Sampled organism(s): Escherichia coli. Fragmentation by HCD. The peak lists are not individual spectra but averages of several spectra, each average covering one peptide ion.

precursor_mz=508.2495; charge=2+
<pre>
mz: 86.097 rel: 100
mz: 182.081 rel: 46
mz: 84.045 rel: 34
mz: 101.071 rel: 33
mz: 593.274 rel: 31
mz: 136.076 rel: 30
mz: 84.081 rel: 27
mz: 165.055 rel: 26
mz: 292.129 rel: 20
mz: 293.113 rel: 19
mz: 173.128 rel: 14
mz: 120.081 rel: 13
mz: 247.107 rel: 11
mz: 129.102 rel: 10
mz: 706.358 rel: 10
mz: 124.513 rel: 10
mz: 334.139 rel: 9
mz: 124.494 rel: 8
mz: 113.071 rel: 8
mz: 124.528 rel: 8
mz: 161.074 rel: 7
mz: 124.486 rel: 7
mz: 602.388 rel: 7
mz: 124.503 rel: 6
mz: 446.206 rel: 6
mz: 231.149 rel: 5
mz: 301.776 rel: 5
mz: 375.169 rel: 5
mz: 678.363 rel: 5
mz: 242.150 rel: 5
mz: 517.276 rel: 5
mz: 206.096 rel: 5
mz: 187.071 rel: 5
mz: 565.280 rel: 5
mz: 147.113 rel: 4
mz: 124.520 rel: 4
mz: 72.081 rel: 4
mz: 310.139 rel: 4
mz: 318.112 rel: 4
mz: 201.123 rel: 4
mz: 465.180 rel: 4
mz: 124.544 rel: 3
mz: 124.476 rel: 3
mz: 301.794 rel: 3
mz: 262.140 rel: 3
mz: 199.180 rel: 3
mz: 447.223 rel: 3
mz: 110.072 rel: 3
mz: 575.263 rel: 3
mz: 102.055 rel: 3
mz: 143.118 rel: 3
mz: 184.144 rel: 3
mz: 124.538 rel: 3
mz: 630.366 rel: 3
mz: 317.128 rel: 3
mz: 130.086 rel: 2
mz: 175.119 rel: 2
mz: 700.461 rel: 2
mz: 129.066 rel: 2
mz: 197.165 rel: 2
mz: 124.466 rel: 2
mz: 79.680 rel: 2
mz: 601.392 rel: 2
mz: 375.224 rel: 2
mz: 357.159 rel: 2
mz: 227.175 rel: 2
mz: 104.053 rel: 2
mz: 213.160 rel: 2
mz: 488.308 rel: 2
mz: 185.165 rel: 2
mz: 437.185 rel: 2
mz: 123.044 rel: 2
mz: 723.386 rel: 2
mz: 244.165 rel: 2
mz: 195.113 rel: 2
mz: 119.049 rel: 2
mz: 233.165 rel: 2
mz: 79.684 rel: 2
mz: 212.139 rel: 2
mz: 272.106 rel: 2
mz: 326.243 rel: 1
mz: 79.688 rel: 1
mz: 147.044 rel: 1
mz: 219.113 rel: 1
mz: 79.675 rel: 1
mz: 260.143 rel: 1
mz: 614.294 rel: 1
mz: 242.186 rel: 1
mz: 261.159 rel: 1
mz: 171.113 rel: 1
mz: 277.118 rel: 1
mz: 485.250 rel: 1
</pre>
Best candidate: KMDAFIQY
Est. probability: 99%
PTMs: none
Share of listed intensity explained: 63%
Residues the ladder does not order: K1-M2
Labelled peaks: 182.081 = y1, 310.139 = y2, 260.143 = b2, 375.169 = b3, 446.206 = b4, 593.274 = b5, 706.358 = b6, 292.129 = y2-H2O, 293.113 = y2-NH3, 357.159 = b3-H2O, 575.263 = b5-H2O, 565.280 = a5, 678.363 = a6, 187.071 = int(DA), 219.113 = int(AF), 233.165 = int(FI-CO), 242.150 = int(IQ), 261.159 = int(FI), 318.112 = int(MDA), 334.139 = int(DAF), 447.223 = int(DAFI), 465.180 = int(MDAF), 84.045 = Q-NH3 immonium, 84.081 = K-NH3 immonium, 86.097 = L/I immonium, 101.071 = Q immonium, 104.053 = M immonium, 120.081 = F immonium, 136.076 = Y immonium